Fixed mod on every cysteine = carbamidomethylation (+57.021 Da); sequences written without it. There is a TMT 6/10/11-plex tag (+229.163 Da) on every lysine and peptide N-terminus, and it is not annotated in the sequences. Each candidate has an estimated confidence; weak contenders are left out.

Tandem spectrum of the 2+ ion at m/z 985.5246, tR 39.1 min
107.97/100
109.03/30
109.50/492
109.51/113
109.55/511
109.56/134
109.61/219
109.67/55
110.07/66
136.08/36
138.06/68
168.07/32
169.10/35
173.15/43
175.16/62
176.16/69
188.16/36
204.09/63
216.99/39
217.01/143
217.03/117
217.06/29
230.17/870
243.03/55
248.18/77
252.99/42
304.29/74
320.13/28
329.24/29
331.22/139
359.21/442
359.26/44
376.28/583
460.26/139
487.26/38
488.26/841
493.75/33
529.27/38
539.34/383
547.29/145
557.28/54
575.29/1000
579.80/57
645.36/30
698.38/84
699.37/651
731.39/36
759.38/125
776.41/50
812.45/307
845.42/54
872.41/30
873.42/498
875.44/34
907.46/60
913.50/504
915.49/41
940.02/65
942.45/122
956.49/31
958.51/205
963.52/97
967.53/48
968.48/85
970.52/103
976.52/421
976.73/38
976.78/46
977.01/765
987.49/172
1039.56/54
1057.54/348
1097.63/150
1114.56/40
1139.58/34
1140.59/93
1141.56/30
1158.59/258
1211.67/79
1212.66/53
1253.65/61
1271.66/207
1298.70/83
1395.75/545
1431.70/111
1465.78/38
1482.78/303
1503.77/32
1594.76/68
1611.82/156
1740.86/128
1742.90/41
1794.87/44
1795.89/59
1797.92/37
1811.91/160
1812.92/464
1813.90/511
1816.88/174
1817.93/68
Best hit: EESPSNLATLCYK
Match confidence: 99%
PTMs: only the fixed ones; Elemental formula: C80[13C]8H142N18[15N]2O28S; Calculated monoisotopic mass: 1969.0232 Da; Matched intensity: 63%; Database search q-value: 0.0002
Peak annotations: [(575.29, "b3"), (230.17, "tag ion"), (488.26, "b2"), (977.01, "p-NH3++"), (699.37, "y3"), (376.28, "y1"), (1395.75, "y10"), (913.50, "y5"), (873.42, "b6"), (359.21, "b1"), (976.52, "p-H2O++"), (539.34, "y2"), (1057.54, "b8"), (812.45, "y4"), (1482.78, "y11"), (1158.59, "b9"), (1271.66, "b10"), (1611.82, "y12"), (1097.63, "y7"), (547.29, "a3"), (460.26, "a2"), (331.22, "a1"), (759.38, "b5"), (1431.70, "b11"), (1140.59, "b9-H2O"), (968.48, "b7-H2O"), (698.38, "y10++"), (1298.70, "y9"), (1211.67, "y8"), (1594.76, "b12"), (1253.65, "b10-H2O"), (557.28, "b3-H2O"), (845.42, "a6"), (136.08, "immonium Y"), (1141.56, "b9-NH3")]

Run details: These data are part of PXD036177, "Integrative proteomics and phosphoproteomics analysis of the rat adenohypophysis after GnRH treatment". Sample origin: Rattus norvegicus. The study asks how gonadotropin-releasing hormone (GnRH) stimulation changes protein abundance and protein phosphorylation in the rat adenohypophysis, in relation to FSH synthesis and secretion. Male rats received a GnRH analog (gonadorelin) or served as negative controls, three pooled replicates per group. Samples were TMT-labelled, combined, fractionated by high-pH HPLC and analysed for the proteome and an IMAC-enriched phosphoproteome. The sample: material: adenohypophysis; multiplexed conditions: negative control and GnRH (gonadorelin) treated. The proteins had been digested by trypsin. Which instrument and fragmentation? Q Exactive HF and HCD.